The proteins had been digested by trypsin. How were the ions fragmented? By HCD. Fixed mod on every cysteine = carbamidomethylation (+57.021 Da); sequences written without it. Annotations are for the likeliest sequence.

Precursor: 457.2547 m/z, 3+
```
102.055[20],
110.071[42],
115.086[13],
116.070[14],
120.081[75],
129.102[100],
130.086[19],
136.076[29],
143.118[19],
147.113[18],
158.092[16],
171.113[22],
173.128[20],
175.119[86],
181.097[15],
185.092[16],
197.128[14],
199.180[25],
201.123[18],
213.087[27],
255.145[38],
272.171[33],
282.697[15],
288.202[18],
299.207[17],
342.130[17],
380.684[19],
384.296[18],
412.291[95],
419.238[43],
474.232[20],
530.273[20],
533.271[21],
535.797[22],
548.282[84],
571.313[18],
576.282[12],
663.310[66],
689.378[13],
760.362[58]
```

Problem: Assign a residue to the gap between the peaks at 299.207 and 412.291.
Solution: The gap equals 113.084 and corresponds to leucine or isoleucine (L/I), which has a residue mass of 113.084.

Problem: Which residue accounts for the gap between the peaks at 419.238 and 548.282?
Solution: Observed difference: 129.044. Matching residue: glutamate (E). Residue mass: 129.043.

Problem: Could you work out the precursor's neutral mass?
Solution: 1368.742 Da, obtained as 3 × (m/z − 1.00728).

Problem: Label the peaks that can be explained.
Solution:
102.055  imm. E
120.081  imm. F
143.118  internal GL-CO
158.092  y1-NH3
171.113  internal GL
175.119  y1
185.092  internal PD-CO
213.087  internal PD
255.145  y2-NH3
272.171  y2
299.207  b3
342.130  internal PDE
380.684  y6²⁺
384.296  a4
412.291  b4
419.238  y3
530.273  y4-H2O
548.282  y4
663.310  y5
760.362  y6

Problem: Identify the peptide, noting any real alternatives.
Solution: KGLLPTPDEFPR 99%

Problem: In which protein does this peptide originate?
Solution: pre-mRNA 3' end processing protein WDR33 (WDR33, Q9C0J8), residues 1161 to 1172.

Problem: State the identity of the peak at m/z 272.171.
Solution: At m/z 272.171: y2, corresponding to the last 2 residues (PR), charge 1+.

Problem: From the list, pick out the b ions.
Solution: b3 and b4.

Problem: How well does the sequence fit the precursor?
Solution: The m/z should be 457.2540 in theory, so the error is +1.5 ppm.